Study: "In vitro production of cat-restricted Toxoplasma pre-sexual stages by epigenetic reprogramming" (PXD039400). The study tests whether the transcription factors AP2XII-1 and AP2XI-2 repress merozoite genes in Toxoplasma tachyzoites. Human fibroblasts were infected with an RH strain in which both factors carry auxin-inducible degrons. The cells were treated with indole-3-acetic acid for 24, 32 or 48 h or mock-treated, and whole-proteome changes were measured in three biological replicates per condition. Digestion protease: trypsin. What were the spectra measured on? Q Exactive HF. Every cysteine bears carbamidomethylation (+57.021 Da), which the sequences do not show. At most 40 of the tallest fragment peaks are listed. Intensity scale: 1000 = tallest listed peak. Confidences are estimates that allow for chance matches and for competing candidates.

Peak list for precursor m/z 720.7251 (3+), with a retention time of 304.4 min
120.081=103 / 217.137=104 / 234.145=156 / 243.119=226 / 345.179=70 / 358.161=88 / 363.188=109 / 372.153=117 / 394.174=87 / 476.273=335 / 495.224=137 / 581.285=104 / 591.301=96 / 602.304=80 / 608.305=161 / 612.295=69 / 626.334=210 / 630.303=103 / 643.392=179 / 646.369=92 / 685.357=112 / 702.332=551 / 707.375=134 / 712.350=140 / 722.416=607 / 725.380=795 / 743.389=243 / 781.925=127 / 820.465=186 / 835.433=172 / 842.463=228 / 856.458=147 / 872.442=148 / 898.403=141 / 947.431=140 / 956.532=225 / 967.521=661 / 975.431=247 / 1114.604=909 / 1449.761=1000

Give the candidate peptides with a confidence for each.
NQEILIPTHFFIVLTSCK - 99%

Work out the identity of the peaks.
394.174 y3; 495.224 y4; 608.305 y5; 707.375 y6; 820.465 y7; 967.521 y8; 1114.604 y9; 626.334 y10++; 1449.761 y12; 725.380 y12++; 781.925 y13++; 372.153 b3; 345.179 y6-H2O++; 581.285 b5-NH3; 630.303 internal PTHFF; 743.389 internal PTHFFI; 120.081 immonium F

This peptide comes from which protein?
Ectonucleotide pyrophosphatase/phosphodiesterase family member 1 (ENPP1, P22413, Homo sapiens), residues 822 to 839.

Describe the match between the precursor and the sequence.
Calc. m/z 720.7222, error +4.0 ppm.

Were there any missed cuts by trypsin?
No site was missed.